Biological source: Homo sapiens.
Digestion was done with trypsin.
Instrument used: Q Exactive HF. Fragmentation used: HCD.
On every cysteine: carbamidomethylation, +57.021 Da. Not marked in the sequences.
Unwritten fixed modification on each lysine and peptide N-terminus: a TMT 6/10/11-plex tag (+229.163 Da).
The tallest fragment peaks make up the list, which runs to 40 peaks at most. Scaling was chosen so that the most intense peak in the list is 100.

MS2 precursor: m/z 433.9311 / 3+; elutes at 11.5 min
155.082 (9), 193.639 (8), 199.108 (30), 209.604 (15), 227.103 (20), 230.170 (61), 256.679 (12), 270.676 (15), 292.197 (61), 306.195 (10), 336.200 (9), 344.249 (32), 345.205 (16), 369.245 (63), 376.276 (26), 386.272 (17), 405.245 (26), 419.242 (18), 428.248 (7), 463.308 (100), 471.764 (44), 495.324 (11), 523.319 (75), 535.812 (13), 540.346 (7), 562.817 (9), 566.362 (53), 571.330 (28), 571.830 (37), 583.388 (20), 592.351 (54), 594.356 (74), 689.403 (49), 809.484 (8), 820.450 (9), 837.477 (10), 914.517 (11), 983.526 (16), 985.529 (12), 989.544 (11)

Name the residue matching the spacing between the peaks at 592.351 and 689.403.
Measured gap 97.052 versus residue mass 97.053: a match to proline (P).

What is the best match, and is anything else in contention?
RPGAPESK
Probability: 99%

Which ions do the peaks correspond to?
463.31: y2
523.32: b3-NH3
594.36: b4-NH3
230.17: intact tag
592.35: y3
689.40: y4
199.11: internal-PE-CO
376.28: y1
227.10: internal-PE
419.24: b6²⁺
386.27: b1
345.21: y4²⁺
270.68: b3²⁺
914.52: y7
306.20: b4²⁺
837.48: b6
820.45: b6-NH3
336.20: y4-H2O²⁺
155.08: internal-PG
809.48: a6
193.64: b1²⁺
540.35: b3

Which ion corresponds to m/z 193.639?
The m/z 193.639 peak is b1²⁺, meaning the first residue (R), charge 2+.

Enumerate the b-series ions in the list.
b1, b3, b4 and b6.

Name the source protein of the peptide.
HLA class II histocompatibility antigen gamma chain (CD74, P04233), residues 36 to 43.